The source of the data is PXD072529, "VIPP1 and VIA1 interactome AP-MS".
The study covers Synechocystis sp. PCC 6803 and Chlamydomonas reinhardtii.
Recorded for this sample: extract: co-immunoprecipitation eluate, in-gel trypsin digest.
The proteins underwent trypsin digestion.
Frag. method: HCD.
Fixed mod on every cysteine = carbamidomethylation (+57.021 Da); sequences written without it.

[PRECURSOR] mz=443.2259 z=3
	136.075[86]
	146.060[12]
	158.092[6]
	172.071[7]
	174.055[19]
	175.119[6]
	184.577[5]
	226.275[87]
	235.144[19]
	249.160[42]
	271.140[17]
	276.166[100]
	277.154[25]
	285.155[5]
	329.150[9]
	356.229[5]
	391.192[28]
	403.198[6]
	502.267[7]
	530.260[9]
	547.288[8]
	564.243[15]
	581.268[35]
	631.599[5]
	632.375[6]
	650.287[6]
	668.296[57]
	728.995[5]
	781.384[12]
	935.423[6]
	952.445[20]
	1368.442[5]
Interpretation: LYVGNLSW[+3.9949]DTR - 90%
Modified residues: oxidation to kynurenine on W8; Error: -0.7 ppm; Intensity explained: 72%; Bond coverage: 8 of 10; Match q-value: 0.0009; Organism: Chlamydomonas reinhardtii
Ion assignments: 136.075 -> Y immonium | 158.092 -> y1-NH3 | 172.071 -> internal GN | 175.119 -> y1 | 249.160 -> a2 | 271.140 -> internal VGN | 276.166 -> y2 | 277.154 -> b2 | 285.155 -> internal GNL | 391.192 -> y3 | 530.260 -> b5-NH3 | 547.288 -> b5 | 564.243 -> y4-NH3 | 581.268 -> y4 | 650.287 -> y5-H2O | 668.296 -> y5 | 781.384 -> y6 | 935.423 -> y8-NH3 | 952.445 -> y8